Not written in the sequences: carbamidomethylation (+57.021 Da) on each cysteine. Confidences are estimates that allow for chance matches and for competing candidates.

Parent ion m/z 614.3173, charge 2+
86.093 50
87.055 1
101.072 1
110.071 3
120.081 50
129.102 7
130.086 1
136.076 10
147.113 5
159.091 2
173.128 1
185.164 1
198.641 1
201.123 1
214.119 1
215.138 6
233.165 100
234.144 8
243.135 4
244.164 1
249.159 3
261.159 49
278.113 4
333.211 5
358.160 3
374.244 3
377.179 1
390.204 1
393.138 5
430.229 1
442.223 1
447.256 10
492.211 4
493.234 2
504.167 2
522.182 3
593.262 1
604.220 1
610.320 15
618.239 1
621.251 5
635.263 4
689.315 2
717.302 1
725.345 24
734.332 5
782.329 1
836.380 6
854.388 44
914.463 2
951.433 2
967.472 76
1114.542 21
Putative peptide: (ac)-M(ox)RHKQDINK 0.90
Modifications: acetylation on the N-terminus and oxidation on M1
Precursor mass error: +0.9 ppm
Backbone bonds with an ion: 3 of 8
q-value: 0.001
Protein match: Uncharacterized protein (SMACR_07489, A0A8S8ZU99)
Residues: 1-9
Taxon: Sordaria macrospora
Order not shown by the fragments: M1-D6
Peaks accounted for: {"967.472": "b7", "261.159": "y2", "854.388": "b6", "129.102": "y1-H2O", "836.380": "b6-H2O", "147.113": "y1", "110.071": "immonium H", "374.244": "y3", "130.086": "y1-NH3", "101.072": "immonium Q", "87.055": "immonium N"}

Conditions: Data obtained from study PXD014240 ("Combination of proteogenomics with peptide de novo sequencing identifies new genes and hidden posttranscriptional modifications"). Species of origin: Sordaria macrospora. Experimental condition: strain: R19027 (wild type); genotype: wild type; genome: PRJNA391581; material: mycelium; time: 7 days; medium: BMM liquid medium; method: trypsin digestion, pH 8. Enzymatic digestion was performed using trypsin.